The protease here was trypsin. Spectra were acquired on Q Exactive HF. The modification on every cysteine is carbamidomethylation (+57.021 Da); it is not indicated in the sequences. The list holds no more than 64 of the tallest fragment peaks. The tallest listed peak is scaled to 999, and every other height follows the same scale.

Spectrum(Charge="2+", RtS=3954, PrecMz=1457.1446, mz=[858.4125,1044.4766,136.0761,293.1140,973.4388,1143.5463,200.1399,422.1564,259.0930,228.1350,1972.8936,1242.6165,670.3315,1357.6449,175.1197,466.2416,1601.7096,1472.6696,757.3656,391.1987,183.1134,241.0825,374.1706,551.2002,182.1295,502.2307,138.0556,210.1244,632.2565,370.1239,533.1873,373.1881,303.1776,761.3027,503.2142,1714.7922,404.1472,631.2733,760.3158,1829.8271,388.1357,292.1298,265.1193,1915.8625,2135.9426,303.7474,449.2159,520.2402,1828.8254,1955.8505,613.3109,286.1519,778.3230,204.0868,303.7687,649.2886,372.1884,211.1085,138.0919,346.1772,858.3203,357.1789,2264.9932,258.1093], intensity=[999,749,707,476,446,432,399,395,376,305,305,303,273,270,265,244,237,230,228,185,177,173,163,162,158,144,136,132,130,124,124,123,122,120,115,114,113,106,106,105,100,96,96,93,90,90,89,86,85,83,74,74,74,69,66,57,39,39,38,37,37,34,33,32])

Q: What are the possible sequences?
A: QVYEEEYGSNLEDDVVADTSGFYQR - 0.99

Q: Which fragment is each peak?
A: 175.1197: y1+ | 303.1776: y2+ | 466.2416: y3+ | 613.3109: y4+ | 670.3315: y5+ | 757.3656: y6+ | 858.4125: y7+ | 973.4388: y8+ | 1044.4766: y9+ | 1143.5463: y10+ | 1242.6165: y11+ | 1357.6449: y12+ | 1472.6696: y13+ | 1601.7096: y14+ | 1714.7922: y15+ | 1828.8254: y16+ | 1915.8625: y17+ | 1972.8936: y18+ | 2135.9426: y19+ | 2264.9932: y20+ | 228.1350: b2+ | 391.1987: b3+ | 520.2402: b4+ | 649.2886: b5+ | 778.3230: b6+ | 286.1519: y2-NH3+ | 449.2159: y3-NH3+ | 1955.8505: y18-NH3+ | 210.1244: b2-H2O+ | 211.1085: b2-NH3+ | 373.1881: b3-H2O+ | 374.1706: b3-NH3+ | 502.2307: b4-H2O+ | 503.2142: b4-NH3+ | 631.2733: b5-H2O+ | 632.2565: b5-NH3+ | 760.3158: b6-H2O+ | 761.3027: b6-NH3+ | 200.1399: a2+ | 241.0825: EE-H2O internal | 259.0930: EE internal | 265.1193: YE-CO internal | 292.1298: YQ internal | 293.1140: YE internal | 357.1789: NLE internal | 370.1239: EEE-H2O internal | 372.1884: GSNL internal | 388.1357: EEE internal | 404.1472: YEE-H2O internal | 422.1564: YEE internal | 551.2002: YEEE internal | 136.0761: imm(Y) | 1829.8271: y16+ isotope

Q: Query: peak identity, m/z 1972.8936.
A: Ion: y18+. m/z: 1972.8936. Corresponds to the last 18 residues (GSNLEDDVVADTSGFYQR), charge 1+.

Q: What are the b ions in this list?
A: b2, b3, b4, b5 and b6.

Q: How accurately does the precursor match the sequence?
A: Calculated m/z 1457.1385 implies an error of +4.2 ppm.

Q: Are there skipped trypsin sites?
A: No missed sites.